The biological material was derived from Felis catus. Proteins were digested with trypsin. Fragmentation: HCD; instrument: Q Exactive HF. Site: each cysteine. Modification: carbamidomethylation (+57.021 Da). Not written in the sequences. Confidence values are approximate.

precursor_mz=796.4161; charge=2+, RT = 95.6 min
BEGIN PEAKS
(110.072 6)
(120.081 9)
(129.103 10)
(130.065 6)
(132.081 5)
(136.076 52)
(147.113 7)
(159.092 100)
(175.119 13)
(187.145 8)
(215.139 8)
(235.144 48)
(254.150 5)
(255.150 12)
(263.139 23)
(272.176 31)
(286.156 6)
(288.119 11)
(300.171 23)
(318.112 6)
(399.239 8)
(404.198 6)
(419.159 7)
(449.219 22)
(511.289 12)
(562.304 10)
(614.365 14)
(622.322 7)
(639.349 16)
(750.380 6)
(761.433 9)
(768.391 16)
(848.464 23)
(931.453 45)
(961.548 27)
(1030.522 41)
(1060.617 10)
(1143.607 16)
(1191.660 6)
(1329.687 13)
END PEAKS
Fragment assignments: {"imm(F)": 120.08, "y1": 175.12, "a2": 187.15, "b2": 215.14, "b3-H2O": 254.15, "y6": 614.37, "y7": 761.43, "y8": 848.46, "y9": 961.55, "y10": 1060.62, "y11": 1191.66}
First choice: ITGEMVLSFPAGITR
Match confidence: 90%
PTMs: none
Error: -16.5 ppm
Matched intensity: 19%
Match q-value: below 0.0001